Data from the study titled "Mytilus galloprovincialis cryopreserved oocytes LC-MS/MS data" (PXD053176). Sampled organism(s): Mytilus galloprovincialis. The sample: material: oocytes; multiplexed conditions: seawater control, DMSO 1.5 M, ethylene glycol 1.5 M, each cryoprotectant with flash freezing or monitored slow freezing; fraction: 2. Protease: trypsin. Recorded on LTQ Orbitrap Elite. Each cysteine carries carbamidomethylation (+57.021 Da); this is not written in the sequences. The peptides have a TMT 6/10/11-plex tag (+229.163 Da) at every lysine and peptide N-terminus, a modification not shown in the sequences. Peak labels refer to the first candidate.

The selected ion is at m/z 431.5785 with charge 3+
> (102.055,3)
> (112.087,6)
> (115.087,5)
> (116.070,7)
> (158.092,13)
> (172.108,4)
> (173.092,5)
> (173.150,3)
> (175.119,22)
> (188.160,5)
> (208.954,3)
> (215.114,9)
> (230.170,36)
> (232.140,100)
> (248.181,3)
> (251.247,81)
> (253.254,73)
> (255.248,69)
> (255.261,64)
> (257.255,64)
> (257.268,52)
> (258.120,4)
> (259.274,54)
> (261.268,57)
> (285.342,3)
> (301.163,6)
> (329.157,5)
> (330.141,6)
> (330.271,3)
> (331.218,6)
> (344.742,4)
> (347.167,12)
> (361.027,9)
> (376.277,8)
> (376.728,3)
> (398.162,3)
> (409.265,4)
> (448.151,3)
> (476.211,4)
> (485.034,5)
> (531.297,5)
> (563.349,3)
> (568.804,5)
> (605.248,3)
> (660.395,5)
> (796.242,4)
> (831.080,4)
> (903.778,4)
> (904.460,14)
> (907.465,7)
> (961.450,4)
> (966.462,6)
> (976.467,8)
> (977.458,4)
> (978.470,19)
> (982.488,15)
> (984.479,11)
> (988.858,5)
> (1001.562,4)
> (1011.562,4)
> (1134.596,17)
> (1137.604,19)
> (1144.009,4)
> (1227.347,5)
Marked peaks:
* 175.119 = y1+ +R
* 232.140 = y2+ +G
* 347.167 = y3+ +N[Deamidated]
* 476.211 = y4+ +E
* 605.248 = y5+ +E
* 331.218 = b1+ +T
* 344.742 = b2++ +K
* 409.265 = b3++ +E
* 531.297 = b5++ +EN[Deamidated]
* 158.092 = y1-NH3+
* 215.114 = y2-NH3+
* 329.157 = y3-H2O+
* 330.141 = y3-NH3+
* 102.055 = imm. E
* 112.087 = imm. R-NH3
* 230.170 = whole tag
Interpretation: TKEEN[Deamidated]GR (60%); or TEKEDGR (35%)
Another sequence also explains some of the peaks.
Precursor neutral mass: 1291.714 Da